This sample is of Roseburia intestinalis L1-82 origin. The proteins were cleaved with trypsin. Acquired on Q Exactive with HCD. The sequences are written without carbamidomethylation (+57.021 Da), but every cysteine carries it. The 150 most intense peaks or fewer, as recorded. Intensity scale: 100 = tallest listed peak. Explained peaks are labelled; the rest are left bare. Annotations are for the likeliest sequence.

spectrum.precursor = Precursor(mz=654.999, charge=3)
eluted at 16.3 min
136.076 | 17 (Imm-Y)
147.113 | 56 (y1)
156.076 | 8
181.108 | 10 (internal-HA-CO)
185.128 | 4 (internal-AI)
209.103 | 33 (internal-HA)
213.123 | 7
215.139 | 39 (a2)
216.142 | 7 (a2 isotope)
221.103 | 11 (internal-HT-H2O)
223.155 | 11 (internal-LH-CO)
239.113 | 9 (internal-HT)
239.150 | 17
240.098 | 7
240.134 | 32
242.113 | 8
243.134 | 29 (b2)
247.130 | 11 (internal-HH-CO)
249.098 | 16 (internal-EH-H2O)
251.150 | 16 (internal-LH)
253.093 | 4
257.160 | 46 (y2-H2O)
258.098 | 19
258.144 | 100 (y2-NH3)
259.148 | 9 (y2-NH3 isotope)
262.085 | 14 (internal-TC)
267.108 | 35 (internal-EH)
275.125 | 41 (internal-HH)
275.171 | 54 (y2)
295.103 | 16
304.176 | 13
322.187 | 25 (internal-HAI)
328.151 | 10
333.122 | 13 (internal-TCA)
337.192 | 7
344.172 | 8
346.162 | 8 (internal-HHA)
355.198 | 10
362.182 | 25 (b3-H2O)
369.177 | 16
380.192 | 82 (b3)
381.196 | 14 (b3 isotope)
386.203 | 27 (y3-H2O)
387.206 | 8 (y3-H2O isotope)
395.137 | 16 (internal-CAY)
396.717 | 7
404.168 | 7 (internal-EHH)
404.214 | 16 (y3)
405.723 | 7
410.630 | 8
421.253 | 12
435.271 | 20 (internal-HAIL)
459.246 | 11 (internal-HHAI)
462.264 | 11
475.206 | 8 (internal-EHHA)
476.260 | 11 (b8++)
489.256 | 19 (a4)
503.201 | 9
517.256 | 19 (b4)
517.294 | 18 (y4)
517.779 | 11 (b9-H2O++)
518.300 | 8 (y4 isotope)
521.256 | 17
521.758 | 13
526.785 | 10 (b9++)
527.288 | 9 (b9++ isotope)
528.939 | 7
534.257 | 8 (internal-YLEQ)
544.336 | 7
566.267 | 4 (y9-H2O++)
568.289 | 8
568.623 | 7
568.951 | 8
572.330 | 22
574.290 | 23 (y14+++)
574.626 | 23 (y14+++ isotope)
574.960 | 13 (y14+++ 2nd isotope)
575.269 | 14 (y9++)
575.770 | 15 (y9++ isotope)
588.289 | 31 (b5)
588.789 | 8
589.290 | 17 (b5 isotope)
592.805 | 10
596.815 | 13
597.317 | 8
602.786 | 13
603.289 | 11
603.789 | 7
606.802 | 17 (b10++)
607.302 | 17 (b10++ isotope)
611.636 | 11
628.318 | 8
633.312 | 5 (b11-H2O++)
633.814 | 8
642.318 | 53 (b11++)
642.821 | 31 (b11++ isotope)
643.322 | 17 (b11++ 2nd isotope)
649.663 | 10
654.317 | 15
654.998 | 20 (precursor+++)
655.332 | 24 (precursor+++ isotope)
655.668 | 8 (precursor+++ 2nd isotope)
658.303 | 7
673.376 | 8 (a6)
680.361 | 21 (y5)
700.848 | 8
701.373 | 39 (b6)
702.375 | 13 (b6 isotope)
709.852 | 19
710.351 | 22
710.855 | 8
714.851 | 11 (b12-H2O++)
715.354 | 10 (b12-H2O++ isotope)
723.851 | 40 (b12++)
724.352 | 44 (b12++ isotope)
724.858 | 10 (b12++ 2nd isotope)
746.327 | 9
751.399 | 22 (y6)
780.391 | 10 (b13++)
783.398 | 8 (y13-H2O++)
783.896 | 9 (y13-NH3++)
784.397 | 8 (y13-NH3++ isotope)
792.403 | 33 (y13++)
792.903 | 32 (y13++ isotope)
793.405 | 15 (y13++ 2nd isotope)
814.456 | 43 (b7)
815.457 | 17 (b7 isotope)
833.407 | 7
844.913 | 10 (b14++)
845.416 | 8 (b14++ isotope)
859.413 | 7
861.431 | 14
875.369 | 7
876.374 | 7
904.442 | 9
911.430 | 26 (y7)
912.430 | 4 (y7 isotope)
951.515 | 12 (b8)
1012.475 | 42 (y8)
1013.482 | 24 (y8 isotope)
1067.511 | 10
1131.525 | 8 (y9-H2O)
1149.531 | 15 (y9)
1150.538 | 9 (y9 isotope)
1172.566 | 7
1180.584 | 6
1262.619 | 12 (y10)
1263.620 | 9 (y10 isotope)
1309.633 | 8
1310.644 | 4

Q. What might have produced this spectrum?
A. IEHHAILHTCAYLEQK
Conf.: 99%